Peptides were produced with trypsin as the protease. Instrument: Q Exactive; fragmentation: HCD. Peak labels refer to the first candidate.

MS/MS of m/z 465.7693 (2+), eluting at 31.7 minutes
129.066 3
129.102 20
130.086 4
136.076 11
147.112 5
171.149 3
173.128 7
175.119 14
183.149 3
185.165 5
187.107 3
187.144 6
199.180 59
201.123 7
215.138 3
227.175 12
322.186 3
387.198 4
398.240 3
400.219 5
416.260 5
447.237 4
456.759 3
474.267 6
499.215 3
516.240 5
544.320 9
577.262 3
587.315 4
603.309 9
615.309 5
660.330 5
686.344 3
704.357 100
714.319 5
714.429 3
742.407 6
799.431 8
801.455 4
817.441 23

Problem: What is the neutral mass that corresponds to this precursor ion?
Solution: Take the m/z, subtract 1.00728, multiply what remains by 2, and you get 929.524 Da.

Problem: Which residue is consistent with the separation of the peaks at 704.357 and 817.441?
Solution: The observed gap, 113.084, agrees with the residue mass of leucine or isoleucine (L/I), 113.084.

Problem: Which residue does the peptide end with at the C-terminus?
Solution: Alanine, i.e. A.

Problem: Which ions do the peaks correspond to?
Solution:
  474.267 y4
  603.309 y5 +E
  704.357 y6 +T
  817.441 y7 +L
  227.175 b2 +LL
  742.407 b6
  686.344 y6-H2O
  799.431 y7-H2O
  400.219 y7-H2O^2+
  199.180 a2
  456.759 parent-H2O^2+
  187.144 internal LT-CO
  215.138 internal LT
  387.198 internal TER
  516.240 internal TERE

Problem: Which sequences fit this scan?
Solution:
- LLTEREVA (prob. 0.99)

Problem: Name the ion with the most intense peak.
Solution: m/z 704.357: y6, the last 6 residues (TEREVA), charge 1+.

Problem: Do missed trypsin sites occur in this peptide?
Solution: n = 1; after R5.

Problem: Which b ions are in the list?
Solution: b2 and b6.